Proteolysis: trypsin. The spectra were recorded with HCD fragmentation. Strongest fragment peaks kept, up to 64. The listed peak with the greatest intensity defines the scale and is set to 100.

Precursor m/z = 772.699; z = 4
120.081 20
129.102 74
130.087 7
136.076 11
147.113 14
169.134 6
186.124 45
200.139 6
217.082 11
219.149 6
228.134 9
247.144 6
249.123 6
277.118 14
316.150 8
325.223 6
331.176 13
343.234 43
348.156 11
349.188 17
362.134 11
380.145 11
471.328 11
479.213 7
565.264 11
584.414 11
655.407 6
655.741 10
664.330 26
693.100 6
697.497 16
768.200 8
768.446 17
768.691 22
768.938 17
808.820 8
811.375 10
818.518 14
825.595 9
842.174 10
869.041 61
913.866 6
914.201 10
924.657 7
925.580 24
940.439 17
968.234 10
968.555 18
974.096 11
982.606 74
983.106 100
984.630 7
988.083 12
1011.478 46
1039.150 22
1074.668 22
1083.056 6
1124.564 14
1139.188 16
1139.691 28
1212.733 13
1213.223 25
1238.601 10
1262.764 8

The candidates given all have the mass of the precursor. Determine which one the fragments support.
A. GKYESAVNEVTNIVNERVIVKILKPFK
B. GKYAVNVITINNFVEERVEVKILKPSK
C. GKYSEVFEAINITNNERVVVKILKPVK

It's C: GKYSEVFEAINITNNERVVVKILKPVK. Tally of matched b and y ions: 6 for A, 6 for B and 27 for C.

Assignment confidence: high, 99%
Labelled peaks: 147.113 y1, 343.234 y3, 471.328 y4, 584.414 y5, 697.497 y6, 825.595 y7, 924.657 y8, 818.518 y14^2+, 869.041 y15^2+, 925.580 y16^2+, 982.606 y17^2+, 655.407 y17^3+, 1039.150 y18^2+, 693.100 y18^3+, 1074.668 y19^2+, 1139.188 y20^2+, 1212.733 y21^2+, 808.820 y21^3+, 913.866 y24^3+, 186.124 b2, 349.188 b3, 565.264 b5, 664.330 b6, 940.439 b8, 1011.478 b9, 1124.564 b10, 1238.601 b11, 129.102 y1-H2O, 130.087 y1-NH3, 325.223 y3-H2O, 974.096 y17-NH3^2+, 331.176 b3-H2O, 768.200 precursor-H2O^4+, 768.446 precursor-NH3^4+, 200.139 internal-IN-CO, 217.082 internal-SE, 219.149 internal-VF-CO, 228.134 internal-IN, 247.144 internal-VF, 249.123 internal-FE-CO, 277.118 internal-FE, 316.150 internal-SEV, 348.156 internal-FEA, 362.134 internal-YSE-H2O, 380.145 internal-YSE, 479.213 internal-YSEV, 120.081 immonium F, 136.076 immonium Y, 655.741 y17^3+ isotope, 768.691 precursor-NH3^4+ isotope, 768.938 precursor-NH3^4+ 2nd isotope, 914.201 y24^3+ isotope, 983.106 y17^2+ isotope, 1139.691 y20^2+ isotope